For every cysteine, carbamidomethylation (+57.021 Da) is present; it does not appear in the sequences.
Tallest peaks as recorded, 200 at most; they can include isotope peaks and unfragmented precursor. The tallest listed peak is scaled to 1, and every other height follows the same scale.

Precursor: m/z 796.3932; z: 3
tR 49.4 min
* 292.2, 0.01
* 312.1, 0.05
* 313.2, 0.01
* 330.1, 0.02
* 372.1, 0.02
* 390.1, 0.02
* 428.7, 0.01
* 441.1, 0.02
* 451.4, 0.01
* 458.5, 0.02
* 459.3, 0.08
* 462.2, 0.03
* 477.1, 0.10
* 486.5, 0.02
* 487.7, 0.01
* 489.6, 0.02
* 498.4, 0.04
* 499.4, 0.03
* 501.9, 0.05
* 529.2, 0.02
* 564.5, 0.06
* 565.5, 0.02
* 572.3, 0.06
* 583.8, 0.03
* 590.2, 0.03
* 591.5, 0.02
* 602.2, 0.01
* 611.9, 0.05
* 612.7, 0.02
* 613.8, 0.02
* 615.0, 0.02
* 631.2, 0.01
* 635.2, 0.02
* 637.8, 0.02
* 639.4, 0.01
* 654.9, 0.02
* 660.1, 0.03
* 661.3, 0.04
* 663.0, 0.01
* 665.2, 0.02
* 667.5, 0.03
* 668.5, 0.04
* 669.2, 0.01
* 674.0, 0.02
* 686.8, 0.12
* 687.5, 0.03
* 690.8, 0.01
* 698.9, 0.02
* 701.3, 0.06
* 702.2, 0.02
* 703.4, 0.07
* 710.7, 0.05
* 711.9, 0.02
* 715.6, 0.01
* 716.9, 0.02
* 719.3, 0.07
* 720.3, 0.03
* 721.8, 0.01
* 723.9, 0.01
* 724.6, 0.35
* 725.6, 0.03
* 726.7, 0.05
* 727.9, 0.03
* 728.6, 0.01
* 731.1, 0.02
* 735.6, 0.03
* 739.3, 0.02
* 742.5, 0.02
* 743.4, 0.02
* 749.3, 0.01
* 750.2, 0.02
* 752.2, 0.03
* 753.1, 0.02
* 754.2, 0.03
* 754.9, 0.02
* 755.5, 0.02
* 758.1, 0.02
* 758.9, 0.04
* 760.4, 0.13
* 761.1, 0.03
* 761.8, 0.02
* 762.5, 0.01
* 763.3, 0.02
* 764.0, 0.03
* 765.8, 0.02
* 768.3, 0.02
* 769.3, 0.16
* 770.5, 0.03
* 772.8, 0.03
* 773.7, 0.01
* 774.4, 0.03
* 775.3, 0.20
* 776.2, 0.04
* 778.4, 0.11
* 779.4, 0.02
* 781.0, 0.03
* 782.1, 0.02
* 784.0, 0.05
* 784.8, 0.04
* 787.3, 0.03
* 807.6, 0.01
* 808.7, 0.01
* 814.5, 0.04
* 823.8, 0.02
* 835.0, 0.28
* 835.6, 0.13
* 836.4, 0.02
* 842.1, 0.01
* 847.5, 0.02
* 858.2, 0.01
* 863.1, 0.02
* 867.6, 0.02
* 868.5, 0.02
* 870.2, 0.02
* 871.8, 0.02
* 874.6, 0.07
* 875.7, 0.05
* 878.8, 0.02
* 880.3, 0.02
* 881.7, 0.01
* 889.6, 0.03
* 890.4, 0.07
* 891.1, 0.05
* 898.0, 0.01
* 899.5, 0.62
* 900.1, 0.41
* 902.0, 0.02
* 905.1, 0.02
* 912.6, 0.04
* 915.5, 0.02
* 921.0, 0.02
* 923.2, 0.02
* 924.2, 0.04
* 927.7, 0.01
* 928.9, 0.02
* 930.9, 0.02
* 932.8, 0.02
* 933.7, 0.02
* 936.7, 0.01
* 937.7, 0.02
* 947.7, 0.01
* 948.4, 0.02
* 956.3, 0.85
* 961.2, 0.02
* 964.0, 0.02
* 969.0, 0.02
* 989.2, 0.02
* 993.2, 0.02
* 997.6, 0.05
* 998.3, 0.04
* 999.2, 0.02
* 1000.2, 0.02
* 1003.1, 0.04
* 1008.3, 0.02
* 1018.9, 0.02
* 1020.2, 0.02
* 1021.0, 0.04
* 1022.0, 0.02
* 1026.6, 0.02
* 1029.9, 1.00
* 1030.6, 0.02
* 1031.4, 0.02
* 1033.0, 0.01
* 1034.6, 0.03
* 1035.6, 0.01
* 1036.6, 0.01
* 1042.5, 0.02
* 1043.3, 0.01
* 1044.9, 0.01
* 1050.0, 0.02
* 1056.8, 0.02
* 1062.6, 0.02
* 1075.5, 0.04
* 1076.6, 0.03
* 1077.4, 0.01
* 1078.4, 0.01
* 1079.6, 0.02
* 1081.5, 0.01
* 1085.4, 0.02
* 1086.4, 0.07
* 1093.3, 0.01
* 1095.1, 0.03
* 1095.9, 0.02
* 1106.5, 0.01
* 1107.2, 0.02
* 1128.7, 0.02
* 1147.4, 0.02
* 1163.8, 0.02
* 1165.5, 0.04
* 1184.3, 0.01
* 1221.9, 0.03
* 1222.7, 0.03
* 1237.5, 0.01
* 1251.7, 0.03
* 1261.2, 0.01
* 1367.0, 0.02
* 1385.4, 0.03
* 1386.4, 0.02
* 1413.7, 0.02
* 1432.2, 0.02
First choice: DTIM[+15.9949]IEGM[+15.9949]ELGYKNPVLFER
Est. probability: 99%
PTMs: oxidation on M4 and oxidation on M8
Chemical formula: C105H167N25O34S2
Theoretical neutral mass: 2386.1549 Da
Precursor mass error: +1.2 ppm
Matched intensity: 41%
Bond coverage: 7 of 19
Observed mass: 2386.158 Da
Order not shown by the fragments: D1-T2, G7-K13, P15-R20
Assignments:
459.3	b4-H2O
477.1	b4
590.2	b5
686.8	y17(3+)
719.3	b6
720.3	b6 M+1
724.6	y18(3+)
760.4	y6
835.0	y14(2+)
874.6	y7
899.5	y15(2+)
956.3	y16(2+)
1029.9	y17(2+)

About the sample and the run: The study examines how salt (NaCl) concentration in the growth medium affects squalene metabolism in the thraustochytrid Thraustochytrium sp. ATCC 26185. Cells grown at 0 and 5 g/L NaCl were harvested at the point of highest specific squalene productivity and compared by fractionated proteomics. Conditions of this sample: organism: Thraustochytrium sp; strain: ATCC 26185; material: cells; treatment: NaCl 0 g/L. Proteins were digested with trypsin. Fragmentation used: CID. The fragment scans are low resolution (about ±0.5 m/z).